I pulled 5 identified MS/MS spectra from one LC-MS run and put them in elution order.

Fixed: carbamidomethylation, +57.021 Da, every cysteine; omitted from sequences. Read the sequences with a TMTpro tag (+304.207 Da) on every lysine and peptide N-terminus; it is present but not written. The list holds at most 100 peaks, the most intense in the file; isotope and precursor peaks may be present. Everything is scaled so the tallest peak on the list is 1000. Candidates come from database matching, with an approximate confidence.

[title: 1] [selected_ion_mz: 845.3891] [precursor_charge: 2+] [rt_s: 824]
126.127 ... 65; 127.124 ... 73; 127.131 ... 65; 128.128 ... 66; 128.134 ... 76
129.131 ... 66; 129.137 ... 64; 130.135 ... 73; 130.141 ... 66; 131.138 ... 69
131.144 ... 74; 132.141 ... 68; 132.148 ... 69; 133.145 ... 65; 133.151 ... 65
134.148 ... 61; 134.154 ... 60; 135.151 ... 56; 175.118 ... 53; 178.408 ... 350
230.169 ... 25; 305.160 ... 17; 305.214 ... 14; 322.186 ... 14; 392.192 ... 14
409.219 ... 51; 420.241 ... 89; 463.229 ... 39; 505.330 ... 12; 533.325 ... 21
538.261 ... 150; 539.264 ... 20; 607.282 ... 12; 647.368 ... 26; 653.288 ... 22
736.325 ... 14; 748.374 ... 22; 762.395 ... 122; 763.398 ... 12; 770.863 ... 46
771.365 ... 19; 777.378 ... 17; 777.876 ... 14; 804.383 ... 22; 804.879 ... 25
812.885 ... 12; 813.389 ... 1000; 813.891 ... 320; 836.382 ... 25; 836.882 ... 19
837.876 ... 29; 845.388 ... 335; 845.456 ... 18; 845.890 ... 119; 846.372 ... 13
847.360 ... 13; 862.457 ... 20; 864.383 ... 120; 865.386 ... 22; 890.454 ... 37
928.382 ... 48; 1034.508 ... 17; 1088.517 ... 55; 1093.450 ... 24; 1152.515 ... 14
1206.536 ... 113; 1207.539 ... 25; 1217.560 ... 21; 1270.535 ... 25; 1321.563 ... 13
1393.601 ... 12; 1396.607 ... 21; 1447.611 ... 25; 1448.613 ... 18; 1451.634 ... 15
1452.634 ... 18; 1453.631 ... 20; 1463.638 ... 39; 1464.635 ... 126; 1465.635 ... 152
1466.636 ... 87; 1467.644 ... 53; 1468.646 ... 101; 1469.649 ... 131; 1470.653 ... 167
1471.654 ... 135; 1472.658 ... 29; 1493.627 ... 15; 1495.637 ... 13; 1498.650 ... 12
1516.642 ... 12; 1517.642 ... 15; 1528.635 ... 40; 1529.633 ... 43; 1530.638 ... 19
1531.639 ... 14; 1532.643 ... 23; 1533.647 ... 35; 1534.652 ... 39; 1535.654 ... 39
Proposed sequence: DINDQM[+15.9949]DESFR
Conf.: high
Precursor mass error: -0.0 ppm
Share of listed intensity explained: 66%
Taxon: Homo sapiens
Peak identities:
813.389: precursor-CH4SO++
845.388: precursor++
813.891: precursor-CH4SO++ M+1
538.261: y4
762.395: b4
864.383: y7-CH4SO
845.890: precursor++ M+1
1206.536: y10-CH4SO
420.241: b1
128.134: reporter
131.144: reporter
127.124: reporter
130.135: reporter
131.138: reporter
132.148: reporter
132.141: reporter
130.141: reporter
128.128: reporter
129.131: reporter
133.145: reporter
126.127: reporter
127.131: reporter
133.151: reporter
129.137: reporter
134.148: reporter
134.154: reporter
135.151: reporter
1088.517: b7-CH4SO
175.118: y1
409.219: y3
928.382: y7
890.454: b5
647.368: b3
1207.539: y10-CH4SO M+1
836.382: precursor-H2O++
1270.535: y10
1093.450: y9-CH4SO
653.288: y5
865.386: y7-CH4SO M+1
1217.560: b8-CH4SO
533.325: b2
539.264: y4 M+1
862.457: a5
836.882: precursor-H2O++ M+1
305.160: y2-NH3
392.192: y3-NH3
322.186: y2
1152.515: b7
736.325: y6-CH4SO
305.214: tag ion
763.398: b4 M+1
505.330: a2

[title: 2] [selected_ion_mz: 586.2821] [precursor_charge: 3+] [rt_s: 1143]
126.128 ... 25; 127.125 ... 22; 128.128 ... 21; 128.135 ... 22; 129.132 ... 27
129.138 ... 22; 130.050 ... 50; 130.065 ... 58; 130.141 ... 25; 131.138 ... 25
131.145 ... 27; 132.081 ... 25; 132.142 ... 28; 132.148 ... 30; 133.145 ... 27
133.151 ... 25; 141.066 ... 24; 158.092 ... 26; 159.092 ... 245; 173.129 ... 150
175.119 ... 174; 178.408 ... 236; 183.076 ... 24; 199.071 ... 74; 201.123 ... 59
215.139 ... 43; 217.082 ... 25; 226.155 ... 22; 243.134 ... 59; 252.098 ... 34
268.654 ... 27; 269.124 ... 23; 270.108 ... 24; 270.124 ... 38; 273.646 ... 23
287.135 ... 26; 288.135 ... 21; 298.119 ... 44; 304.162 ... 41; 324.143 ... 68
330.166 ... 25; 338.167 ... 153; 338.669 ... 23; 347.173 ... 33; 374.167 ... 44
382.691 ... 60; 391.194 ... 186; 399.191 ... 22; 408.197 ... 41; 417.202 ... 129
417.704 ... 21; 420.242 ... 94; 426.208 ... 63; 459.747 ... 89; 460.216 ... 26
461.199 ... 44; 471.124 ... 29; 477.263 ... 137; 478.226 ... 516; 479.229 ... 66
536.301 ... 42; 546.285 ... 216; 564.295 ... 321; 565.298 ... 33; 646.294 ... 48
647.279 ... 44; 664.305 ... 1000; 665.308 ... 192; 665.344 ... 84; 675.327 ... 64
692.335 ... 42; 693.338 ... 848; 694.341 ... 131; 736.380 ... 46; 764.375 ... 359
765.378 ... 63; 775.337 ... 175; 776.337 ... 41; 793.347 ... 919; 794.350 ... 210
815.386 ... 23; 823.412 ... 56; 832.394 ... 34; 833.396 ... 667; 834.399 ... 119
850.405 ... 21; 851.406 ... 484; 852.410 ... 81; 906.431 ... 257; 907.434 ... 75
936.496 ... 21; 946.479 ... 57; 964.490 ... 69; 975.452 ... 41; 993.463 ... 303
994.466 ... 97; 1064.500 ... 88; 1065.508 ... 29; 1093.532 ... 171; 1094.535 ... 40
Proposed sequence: DGSEASLEWSSER
Conf.: high
Precursor mass error: +0.5 ppm
Share of listed intensity explained: 87%
Taxon: Homo sapiens
Peak identities:
664.305: y5
793.347: y6
693.338: b4
833.396: b6-H2O
478.226: y4
851.406: b6
764.375: b5
564.295: b3
993.463: y8
906.431: y7
159.092: imm. W
546.285: b3-H2O
794.350: y6 M+1
665.308: y5 M+1
391.194: y3
775.337: y6-H2O
175.119: y1
1093.532: b8
173.129: internal SL-CO
477.263: b2
694.341: b4 M+1
834.399: b6-H2O M+1
994.466: y8 M+1
420.242: b1
1064.500: y9
665.344: a4
852.410: b6 M+1
907.434: y7 M+1
199.071: internal SE-H2O
964.490: b7
324.143: y5-NH3++
479.229: y4 M+1
675.327: b4-H2O
765.378: b5 M+1
201.123: internal SL
243.134: internal LE
946.479: b7-H2O
823.412: a6
646.294: y5-H2O
736.380: a5
374.167: y3-NH3
647.279: y5-NH3
461.199: y4-NH3
215.139: internal LE-CO
536.301: a3
776.337: y6-H2O M+1
304.162: y2
975.452: y8-H2O
1094.535: b8 M+1
565.298: b3 M+1
132.148: reporter
1065.508: y9 M+1
132.142: reporter
133.145: reporter
129.132: reporter
131.145: reporter
158.092: y1-NH3
460.216: y4-H2O
287.135: y2-NH3
133.151: reporter
130.141: reporter
217.082: internal SE
131.138: reporter
330.166: internal SLE
126.128: reporter
128.135: reporter
129.138: reporter
127.125: reporter
936.496: a7
128.128: reporter

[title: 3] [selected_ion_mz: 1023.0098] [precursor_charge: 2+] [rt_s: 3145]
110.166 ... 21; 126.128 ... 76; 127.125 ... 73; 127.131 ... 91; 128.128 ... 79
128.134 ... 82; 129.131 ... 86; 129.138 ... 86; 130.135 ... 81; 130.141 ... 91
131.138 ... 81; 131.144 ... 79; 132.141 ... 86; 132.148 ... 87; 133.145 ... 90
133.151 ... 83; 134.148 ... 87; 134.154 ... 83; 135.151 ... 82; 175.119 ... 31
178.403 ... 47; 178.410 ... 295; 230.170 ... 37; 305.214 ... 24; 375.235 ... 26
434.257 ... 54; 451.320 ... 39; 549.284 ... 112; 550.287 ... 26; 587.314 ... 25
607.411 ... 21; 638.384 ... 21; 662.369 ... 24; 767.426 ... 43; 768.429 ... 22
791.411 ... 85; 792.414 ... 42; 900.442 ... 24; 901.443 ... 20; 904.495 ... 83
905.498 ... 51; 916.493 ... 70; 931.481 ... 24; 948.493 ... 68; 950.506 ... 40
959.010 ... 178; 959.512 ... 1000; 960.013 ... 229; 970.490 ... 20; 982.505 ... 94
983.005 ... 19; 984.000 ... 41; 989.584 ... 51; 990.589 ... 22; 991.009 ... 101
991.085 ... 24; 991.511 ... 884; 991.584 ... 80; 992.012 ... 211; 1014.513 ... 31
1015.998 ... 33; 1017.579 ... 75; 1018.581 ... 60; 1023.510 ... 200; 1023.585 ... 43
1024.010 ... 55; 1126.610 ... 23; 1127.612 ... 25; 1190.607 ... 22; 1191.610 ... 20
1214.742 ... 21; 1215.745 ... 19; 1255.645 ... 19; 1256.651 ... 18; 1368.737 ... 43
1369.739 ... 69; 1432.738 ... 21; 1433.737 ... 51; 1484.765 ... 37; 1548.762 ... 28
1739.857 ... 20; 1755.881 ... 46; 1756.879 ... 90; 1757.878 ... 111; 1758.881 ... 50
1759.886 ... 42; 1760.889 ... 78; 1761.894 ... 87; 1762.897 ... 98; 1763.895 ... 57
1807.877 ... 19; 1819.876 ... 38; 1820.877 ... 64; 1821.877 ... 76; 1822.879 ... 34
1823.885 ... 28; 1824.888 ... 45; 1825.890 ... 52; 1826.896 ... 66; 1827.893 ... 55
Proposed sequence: EDLELIM[+15.9949]TEM[+15.9949]EISR
Conf.: fairly high
Precursor mass error: +1.0 ppm
Share of listed intensity explained: 31%
Taxon: Homo sapiens
Peak identities:
549.284: b2
991.009: precursor-CH4SO++
127.131: reporter
130.141: reporter
133.145: reporter
132.148: reporter
134.148: reporter
129.131: reporter
129.138: reporter
132.141: reporter
791.411: b4
133.151: reporter
904.495: b5
134.154: reporter
128.134: reporter
135.151: reporter
130.135: reporter
131.138: reporter
131.144: reporter
128.128: reporter
126.128: reporter
1017.579: b6
127.125: reporter
1018.581: b6 M+1
434.257: b1
905.498: b5 M+1
989.584: a6
792.414: b4 M+1
175.119: y1
550.287: b2 M+1
375.235: y3
587.314: y5-CH4SO
662.369: b3
305.214: tag ion
990.589: a6 M+1
1190.607: y10-CH4SO
1432.738: y12-CH4SO
1191.610: y10-CH4SO M+1

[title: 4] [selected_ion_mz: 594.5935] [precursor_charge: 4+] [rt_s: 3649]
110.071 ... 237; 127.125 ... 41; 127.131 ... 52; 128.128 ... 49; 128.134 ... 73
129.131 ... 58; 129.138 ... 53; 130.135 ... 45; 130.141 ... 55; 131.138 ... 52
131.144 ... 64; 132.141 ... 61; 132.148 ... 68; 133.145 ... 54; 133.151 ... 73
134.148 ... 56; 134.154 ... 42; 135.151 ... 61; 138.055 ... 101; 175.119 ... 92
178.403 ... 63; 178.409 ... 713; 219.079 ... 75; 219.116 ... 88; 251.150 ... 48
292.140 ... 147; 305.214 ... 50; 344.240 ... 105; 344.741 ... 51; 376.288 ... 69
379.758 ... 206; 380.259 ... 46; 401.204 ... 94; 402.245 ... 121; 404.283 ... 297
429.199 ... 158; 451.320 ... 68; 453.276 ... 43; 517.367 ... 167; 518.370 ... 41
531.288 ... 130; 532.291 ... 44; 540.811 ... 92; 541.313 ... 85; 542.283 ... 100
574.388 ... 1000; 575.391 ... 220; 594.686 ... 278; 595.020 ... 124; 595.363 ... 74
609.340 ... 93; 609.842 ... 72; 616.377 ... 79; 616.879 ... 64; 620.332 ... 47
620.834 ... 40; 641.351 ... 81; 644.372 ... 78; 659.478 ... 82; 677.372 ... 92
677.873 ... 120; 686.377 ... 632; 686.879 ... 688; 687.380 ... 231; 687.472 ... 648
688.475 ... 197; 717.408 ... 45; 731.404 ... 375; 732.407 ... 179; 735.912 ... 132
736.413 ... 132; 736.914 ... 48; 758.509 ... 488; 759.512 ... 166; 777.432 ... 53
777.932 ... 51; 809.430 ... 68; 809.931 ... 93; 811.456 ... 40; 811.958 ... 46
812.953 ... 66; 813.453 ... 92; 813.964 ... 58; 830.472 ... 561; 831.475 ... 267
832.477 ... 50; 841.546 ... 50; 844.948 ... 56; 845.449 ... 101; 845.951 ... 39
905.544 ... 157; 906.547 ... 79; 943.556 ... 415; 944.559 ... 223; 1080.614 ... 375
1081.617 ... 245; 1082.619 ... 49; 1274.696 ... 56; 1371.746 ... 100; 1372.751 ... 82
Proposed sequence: VLGLAM[+15.9949]VPGHHIVSIEVQR
Conf.: high
Precursor mass error: -1.3 ppm
Share of listed intensity explained: 83%
Taxon: Homo sapiens
Peak identities:
574.388: b3
686.879: y12++ M+1
687.472: b4
686.377: y12++
830.472: y7
758.509: b5
943.556: y8
1080.614: y9
731.404: y6
404.283: b1
831.475: y7 M+1
1081.617: y9 M+1
110.071: imm. H
687.380: y12++ M+2
944.559: y8 M+1
575.391: b3 M+1
688.475: b4 M+1
732.407: y6 M+1
517.367: b2
759.512: b5 M+1
429.199: internal PGHH
905.544: b6
292.140: internal PGH
735.912: y13++
736.413: y13++ M+1
531.288: y4
402.245: y3
677.873: y12-H2O++ M+1
845.449: y15++ M+1
542.283: internal PGHHI
1371.746: y12
809.931: y14++ M+1
609.340: y10++
175.119: y1
813.453: y7-NH3
677.372: y12-H2O++
540.811: y9++
541.313: y9++ M+1
1372.751: y12 M+1
659.478: a4
641.351: internal PGHHIV
906.547: b6 M+1
644.372: y5
219.079: internal AM[+15.9949]
133.151: reporter
128.134: reporter
609.842: y10++ M+1
376.288: a1
809.430: y14++
132.148: reporter
812.953: y15-CH4SO++
131.144: reporter
132.141: reporter
135.151: reporter
129.131: reporter
134.148: reporter
844.948: y15++
1274.696: y11
130.141: reporter
133.145: reporter
129.138: reporter
777.432: y14-CH4SO++
131.138: reporter
127.131: reporter
777.932: y14-CH4SO++ M+1
305.214: tag ion
832.477: y7 M+2
841.546: b6-CH4SO
1082.619: y9 M+2
128.128: reporter
736.914: y13++ M+2
251.150: internal HI
620.332: y17+++
130.135: reporter
532.291: y4 M+1
134.154: reporter
127.125: reporter
518.370: b2 M+1
845.951: y15++ M+2

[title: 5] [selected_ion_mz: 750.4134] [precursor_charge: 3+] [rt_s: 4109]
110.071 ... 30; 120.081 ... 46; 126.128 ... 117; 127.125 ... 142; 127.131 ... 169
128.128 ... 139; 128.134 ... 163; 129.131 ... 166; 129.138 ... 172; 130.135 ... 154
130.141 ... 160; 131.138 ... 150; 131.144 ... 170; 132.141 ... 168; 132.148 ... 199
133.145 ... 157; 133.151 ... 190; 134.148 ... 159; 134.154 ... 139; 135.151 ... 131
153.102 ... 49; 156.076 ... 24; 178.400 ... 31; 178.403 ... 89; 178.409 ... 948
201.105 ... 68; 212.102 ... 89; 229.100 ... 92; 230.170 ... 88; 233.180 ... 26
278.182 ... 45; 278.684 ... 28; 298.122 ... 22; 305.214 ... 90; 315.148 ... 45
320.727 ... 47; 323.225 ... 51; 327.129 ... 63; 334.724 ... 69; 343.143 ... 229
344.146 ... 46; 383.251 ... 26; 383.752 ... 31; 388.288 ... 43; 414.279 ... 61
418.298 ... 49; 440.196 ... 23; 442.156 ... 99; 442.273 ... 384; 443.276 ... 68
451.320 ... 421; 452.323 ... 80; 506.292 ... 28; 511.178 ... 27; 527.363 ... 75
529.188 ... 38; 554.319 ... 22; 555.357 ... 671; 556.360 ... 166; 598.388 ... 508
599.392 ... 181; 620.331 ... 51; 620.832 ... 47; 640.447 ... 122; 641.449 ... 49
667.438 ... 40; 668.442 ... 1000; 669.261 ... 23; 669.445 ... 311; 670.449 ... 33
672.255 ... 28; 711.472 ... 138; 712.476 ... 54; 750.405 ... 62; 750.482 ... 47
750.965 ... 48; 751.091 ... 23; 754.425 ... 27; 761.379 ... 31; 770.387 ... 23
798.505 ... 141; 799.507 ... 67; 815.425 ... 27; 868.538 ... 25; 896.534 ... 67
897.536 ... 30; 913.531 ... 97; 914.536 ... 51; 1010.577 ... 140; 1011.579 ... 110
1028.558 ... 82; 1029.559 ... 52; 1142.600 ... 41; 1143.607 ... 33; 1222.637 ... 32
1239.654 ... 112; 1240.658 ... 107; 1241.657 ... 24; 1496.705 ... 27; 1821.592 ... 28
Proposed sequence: HLIPMNPNDDSLFK
Conf.: high
Precursor mass error: +0.6 ppm
Share of listed intensity explained: 83%
Taxon: Homo sapiens
Peak identities:
668.442: b3
555.357: b2
598.388: y2
451.320: y1
442.273: b1
669.445: b3 M+1
343.143: internal PMN
132.148: reporter
133.151: reporter
599.392: y2 M+1
129.138: reporter
131.144: reporter
127.131: reporter
132.141: reporter
129.131: reporter
556.360: b2 M+1
128.134: reporter
130.141: reporter
134.148: reporter
133.145: reporter
130.135: reporter
131.138: reporter
127.125: reporter
798.505: y4
1010.577: b6
128.128: reporter
134.154: reporter
711.472: y3
135.151: reporter
640.447: a3
126.128: reporter
1239.654: y8
1011.579: b6 M+1
1240.658: y8 M+1
442.156: internal PNDD
913.531: y5
229.100: internal PM
305.214: tag ion
212.102: internal NP
1028.558: y6
452.323: y1 M+1
527.363: a2
334.724: b3++
443.276: b1 M+1
201.105: internal PM-CO
799.507: y4 M+1
896.534: b5
327.129: internal PND
414.279: a1
712.476: y3 M+1
1029.559: y6 M+1
914.536: y5 M+1
620.331: y8++
641.449: a3 M+1
620.832: y8++ M+1
344.146: internal PMN M+1
120.081: imm. F
278.182: b2++
1142.600: y7
529.188: internal PNDDS
670.449: b3 M+2
1143.607: y7 M+1
1222.637: y8-NH3
897.536: b5 M+1
110.071: imm. H
278.684: b2++ M+1
383.251: b4++
868.538: a5
1241.657: y8 M+2
669.261: internal PMNPND
440.196: internal PMNP
554.319: b7++

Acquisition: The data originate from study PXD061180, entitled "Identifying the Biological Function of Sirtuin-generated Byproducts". This sample is of Homo sapiens origin. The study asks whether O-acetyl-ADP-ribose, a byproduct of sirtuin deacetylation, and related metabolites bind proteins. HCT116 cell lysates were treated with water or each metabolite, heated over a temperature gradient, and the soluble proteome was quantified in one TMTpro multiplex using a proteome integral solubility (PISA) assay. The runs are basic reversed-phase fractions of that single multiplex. Cleaved with trypsin. Measured on Orbitrap Fusion Lumos (HCD).